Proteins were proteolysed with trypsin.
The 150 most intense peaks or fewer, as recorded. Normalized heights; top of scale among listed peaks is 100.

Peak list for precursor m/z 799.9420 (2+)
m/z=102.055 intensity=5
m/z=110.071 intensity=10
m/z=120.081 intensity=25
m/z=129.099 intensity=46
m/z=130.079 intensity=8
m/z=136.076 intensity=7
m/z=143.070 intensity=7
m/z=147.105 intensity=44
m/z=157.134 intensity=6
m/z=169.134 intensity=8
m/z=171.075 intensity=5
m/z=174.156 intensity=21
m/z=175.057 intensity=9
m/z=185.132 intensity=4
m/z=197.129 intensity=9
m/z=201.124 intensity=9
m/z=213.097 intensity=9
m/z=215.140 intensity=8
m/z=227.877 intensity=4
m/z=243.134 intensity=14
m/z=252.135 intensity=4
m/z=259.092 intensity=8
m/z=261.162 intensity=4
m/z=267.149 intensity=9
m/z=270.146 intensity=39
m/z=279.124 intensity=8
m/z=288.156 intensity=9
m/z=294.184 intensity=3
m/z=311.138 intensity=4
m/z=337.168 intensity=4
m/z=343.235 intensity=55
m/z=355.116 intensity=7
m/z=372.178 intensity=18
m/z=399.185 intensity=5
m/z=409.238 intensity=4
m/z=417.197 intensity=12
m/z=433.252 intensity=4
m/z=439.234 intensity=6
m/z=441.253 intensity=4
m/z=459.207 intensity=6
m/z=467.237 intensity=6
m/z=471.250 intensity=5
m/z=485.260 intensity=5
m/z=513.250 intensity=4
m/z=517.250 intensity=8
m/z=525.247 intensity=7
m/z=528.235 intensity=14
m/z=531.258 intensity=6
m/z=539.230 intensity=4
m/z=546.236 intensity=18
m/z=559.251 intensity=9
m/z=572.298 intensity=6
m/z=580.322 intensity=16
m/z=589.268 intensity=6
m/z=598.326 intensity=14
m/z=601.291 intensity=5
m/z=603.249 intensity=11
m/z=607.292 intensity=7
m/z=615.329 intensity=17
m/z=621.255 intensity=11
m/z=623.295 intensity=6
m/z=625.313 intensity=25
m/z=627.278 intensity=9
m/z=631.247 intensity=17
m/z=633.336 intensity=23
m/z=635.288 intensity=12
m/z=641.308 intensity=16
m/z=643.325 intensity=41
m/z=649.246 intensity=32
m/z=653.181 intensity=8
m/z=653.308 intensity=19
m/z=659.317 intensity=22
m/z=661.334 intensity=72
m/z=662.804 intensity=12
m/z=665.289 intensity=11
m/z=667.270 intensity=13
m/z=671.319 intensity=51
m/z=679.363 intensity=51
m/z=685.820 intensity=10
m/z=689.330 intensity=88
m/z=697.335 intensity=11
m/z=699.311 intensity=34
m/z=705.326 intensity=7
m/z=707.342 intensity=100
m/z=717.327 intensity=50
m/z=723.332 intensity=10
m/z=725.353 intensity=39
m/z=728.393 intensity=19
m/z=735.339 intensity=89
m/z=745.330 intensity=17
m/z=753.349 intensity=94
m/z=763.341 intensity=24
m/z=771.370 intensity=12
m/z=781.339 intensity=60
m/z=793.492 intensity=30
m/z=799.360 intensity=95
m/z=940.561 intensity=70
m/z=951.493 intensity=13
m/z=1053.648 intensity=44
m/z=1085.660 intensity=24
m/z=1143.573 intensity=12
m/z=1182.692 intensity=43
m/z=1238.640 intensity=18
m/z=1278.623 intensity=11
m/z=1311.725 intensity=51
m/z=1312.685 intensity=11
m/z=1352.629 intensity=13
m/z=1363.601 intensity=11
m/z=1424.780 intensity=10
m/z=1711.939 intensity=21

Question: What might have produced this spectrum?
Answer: SSIEEIFLHSLPVK
Conf.: 99%

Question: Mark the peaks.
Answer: y3 at 343.235; y7 at 793.492; y8 at 940.561; y9 at 1053.648; y10 at 1182.692; y11 at 1311.725; b3 at 288.156; b4 at 417.197; b5 at 546.236; b6 at 659.317; b10 at 1143.573; b10++ at 572.298; b3-H2O at 270.146; b4-H2O at 399.185; b5-H2O at 528.235; b6-H2O at 641.308; b11-H2O at 1238.640; int IEE at 372.178; int SIEE at 459.207; int IEEI at 485.260; imm(E) at 102.055; imm(H) at 110.071; imm(F) at 120.081

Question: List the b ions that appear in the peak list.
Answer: b3, b4, b5, b6 and b10.

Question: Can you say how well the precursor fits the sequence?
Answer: With a calculated m/z of 799.9431, the error comes to -1.3 ppm.

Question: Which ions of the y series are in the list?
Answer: y3, y7, y8, y9, y10 and y11.

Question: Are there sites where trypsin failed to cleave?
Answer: Missed sites: 0.